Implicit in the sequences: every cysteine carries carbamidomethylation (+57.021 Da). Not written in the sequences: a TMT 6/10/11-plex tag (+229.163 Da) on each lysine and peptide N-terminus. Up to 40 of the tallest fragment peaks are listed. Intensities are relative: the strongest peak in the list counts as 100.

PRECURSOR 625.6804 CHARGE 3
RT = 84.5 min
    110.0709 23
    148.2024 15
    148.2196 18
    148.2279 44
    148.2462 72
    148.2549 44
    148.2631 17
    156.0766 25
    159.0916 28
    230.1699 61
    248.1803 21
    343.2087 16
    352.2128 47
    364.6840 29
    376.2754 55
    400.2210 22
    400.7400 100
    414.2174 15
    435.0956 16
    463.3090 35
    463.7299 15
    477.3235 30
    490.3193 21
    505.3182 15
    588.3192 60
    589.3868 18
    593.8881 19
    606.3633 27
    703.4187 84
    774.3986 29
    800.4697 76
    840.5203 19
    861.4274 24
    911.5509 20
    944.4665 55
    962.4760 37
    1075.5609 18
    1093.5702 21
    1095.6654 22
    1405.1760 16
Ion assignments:
* 376.28 = y1
* 477.32 = y2
* 606.36 = y3
* 703.42 = y4
* 352.21 = y4²⁺
* 800.47 = y5
* 400.74 = y5²⁺
* 588.32 = b3
* 774.40 = b4
* 861.43 = b5
* 962.48 = b6
* 1075.56 = b7
* 343.21 = y4-H2O²⁺
* 944.47 = b6-H2O
* 159.09 = imm. W
* 230.17 = intact tag
Proposed sequence: TEQWSTLPPETK
Chance of being right: 99%
Alternatives: none found
Elemental formula: C79[13C]8H137N17[15N]2O26
Calculated monoisotopic mass: 1874.0191 Da
Explained intensity: 56%
Organism: Felis catus
Measured neutral mass: 1874.019 Da
Stretches of unproven order: T1-Q3

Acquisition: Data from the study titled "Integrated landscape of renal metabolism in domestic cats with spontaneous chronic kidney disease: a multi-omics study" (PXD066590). Species of origin: Felis catus. The sample: material: kidney medulla. The proteins had been digested by trypsin. Note that the instrument was Orbitrap Fusion Lumos.